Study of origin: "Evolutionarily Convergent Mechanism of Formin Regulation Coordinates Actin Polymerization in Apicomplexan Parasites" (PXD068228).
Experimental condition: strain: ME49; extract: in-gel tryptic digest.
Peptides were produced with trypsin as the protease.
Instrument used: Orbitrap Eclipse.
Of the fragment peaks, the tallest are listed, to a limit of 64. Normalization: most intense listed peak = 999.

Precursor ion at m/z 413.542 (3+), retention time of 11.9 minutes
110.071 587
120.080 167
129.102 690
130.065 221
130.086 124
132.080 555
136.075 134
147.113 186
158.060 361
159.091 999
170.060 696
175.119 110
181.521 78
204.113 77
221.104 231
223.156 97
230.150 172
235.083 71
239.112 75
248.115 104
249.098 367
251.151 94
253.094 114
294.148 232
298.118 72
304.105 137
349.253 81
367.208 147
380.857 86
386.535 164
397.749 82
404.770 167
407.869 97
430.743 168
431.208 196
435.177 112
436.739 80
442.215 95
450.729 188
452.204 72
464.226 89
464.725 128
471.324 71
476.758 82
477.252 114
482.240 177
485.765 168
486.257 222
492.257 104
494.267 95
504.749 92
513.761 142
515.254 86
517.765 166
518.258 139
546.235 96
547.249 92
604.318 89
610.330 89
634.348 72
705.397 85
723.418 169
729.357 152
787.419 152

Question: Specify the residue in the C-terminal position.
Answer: It is lysine (K).

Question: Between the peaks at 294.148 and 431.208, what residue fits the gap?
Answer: For a gap of 137.060, the match is histidine (H), with residue mass 137.059.

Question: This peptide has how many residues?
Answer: It contains 9 residues.

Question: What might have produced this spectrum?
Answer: WQHLKDHM[Oxidation]K
Estimated probability: 0.99
Other possibilities: nothing close

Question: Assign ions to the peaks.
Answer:
y_1	147.113
y_2	294.148
y_3	431.208
y_4	546.235
y_6	787.419
b_3	452.204
y_1-H2O	129.102
y_1-NH3	130.086
y_2-CH4SO	230.150
y_3-CH4SO	367.208
y_4-CH4SO	482.240
y_5-CH4SO	610.330
y_6-CH4SO	723.418
y_8-H2O^2	517.765
y_8-NH3^2	518.258
b_2-NH3	298.118
b_3-NH3	435.177
b_7-NH3^2	464.725
precursor-NH3^3	407.869
imm(H)	110.071
imm(W)	159.091

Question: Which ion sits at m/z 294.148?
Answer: The ion observed at m/z 294.148 is y_2. It represents the last 2 residues (MK), charge 1+.